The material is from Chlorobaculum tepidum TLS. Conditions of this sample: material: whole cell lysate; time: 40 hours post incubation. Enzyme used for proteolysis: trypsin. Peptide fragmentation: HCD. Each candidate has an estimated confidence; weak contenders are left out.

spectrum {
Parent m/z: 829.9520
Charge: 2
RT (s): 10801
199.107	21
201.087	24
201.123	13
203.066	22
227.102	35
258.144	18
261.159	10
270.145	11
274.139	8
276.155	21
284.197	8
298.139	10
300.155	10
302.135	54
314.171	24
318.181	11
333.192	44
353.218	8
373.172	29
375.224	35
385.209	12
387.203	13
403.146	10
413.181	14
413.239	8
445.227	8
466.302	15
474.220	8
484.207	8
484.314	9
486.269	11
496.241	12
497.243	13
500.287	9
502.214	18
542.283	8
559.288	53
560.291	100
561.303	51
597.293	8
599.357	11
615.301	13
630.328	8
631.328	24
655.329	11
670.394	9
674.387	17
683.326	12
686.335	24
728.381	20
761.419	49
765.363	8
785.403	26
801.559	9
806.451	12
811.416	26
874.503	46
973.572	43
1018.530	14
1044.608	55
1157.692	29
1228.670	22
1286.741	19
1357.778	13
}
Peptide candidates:
1) SDVAELAVLSLWVEK: 99%
Modified residues: none
Error: -2.0 ppm
Bonds covered: 12 of 14
Organism: Chlorobaculum tepidum
Measured neutral mass: 1657.889 Da
Peak identities: int(AE) (201.087) | int(LS) (201.123) | b2 (203.066) | y2-H2O (258.144) | a3 (274.139) | y2 (276.155) | int(LAV) (284.197) | int(VAE) (300.155) | b3 (302.135) | int(AEL) (314.171) | b4 (373.172) | y3 (375.224) | int(AELA) (385.209) | int(SLW) (387.203) | int(VAEL) (413.239) | a5 (474.220) | b5-H2O (484.207) | int(SLWV) (486.269) | int(LSLW) (500.287) | b5 (502.214) | y4 (561.303) | b6-H2O (597.293) | b6 (615.301) | y5 (674.387) | b7 (686.335) | y6 (761.419) | b8 (785.403) | y7 (874.503) | y8 (973.572) | y9 (1044.608) | y10 (1157.692) | y11 (1286.741) | y12 (1357.778)